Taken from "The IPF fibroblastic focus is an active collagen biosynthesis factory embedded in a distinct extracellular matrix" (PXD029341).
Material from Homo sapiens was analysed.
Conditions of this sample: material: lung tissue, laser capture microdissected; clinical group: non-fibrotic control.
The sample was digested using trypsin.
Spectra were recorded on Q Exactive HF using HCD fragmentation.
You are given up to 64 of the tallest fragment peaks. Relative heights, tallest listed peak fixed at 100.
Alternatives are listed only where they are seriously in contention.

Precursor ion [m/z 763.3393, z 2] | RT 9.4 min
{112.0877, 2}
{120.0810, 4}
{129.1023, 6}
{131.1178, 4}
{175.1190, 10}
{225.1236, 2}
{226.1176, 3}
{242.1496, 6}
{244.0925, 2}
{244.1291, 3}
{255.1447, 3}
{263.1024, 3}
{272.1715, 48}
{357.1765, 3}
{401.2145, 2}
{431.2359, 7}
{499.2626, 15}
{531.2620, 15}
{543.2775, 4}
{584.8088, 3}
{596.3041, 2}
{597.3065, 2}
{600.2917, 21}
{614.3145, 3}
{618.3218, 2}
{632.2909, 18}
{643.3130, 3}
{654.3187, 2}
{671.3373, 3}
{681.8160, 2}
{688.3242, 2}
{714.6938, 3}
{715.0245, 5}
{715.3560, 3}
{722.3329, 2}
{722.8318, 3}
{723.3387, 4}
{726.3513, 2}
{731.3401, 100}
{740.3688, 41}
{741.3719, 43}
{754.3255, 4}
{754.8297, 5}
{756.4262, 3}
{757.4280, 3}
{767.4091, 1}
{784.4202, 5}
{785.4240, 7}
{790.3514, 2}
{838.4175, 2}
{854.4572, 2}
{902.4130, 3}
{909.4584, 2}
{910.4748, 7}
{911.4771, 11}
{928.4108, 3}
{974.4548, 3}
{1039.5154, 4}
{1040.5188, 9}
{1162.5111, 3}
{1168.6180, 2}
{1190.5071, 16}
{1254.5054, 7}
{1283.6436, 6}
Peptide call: FDSDAASQRM[Oxidation]EPR, 90%
Molecular formula: C61H96N20O24S
Monoisotopic mass: 1524.6627 Da
Precursor mass error: +0.9 ppm
Explained intensity: 52%
Backbone bonds with an ion: 5 of 12
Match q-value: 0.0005
Neutral mass: 1524.664 Da
Fragment matches:
731.3401,precursor-CH4SO²⁺
272.1715,y2
600.2917,y11-CH4SO²⁺
632.2909,y11²⁺
1190.5071,b11-CH4SO
531.2620,y9²⁺
499.2626,y9-CH4SO²⁺
175.1190,y1
1254.5054,b11
754.8297,precursor-NH3²⁺
120.0810,imm(F)
255.1447,y2-NH3
263.1024,b2
902.4130,y7-NH3
112.0877,imm(R-NH3)
401.2145,y3